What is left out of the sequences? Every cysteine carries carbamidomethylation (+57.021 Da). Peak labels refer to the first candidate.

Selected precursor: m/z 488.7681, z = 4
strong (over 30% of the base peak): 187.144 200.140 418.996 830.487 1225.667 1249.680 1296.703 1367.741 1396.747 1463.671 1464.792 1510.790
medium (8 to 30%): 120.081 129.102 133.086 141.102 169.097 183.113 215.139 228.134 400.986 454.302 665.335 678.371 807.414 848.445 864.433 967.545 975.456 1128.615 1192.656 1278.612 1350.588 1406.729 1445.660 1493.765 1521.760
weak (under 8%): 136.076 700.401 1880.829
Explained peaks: 454.30 (y4) | 830.49 (y8) | 967.55 (y9 +H) | 1192.66 (y11 +PQ) | 1249.68 (y12 +G) | 1396.75 (y13 +F) | 1510.79 (y14 +N) | 228.13 (b2 +NI) | 1493.77 (y14-NH3) | 200.14 (a2) | 120.08 (imm. F)
Sequences that fit:
- NITLNFGPQHPAAHGVLR[Label:13C(6)15N(4)] (prob. 90%)
Formula: C81[13C]6H136N24[15N]4O23; Calculated monoisotopic mass: 1951.0416 Da; Mass error: +0.9 ppm; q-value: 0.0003; Protein match: NADH dehydrogenase [ubiquinone] iron-sulfur protein 2, mitochondrial (NDUFS2, O75306); Measured neutral mass: 1951.043 Da; Order taken from the database: N1-I2, T3-L4, P8-Q9, P11-H14, G15-R18

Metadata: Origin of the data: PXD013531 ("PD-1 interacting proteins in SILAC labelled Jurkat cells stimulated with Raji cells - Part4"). The sample is from Homo sapiens. The sample: strain: Jurkat T cells with heavy-labelled Raji B cells; material: PD-1-OST affinity-purified complexes from cell lysate; extract: Strep-Tactin affinity purification. The peptides come from proteins digested with trypsin. What were the spectra measured on? Orbitrap Fusion Lumos. The software merged each recognised isotope cluster into one peak at charge 1.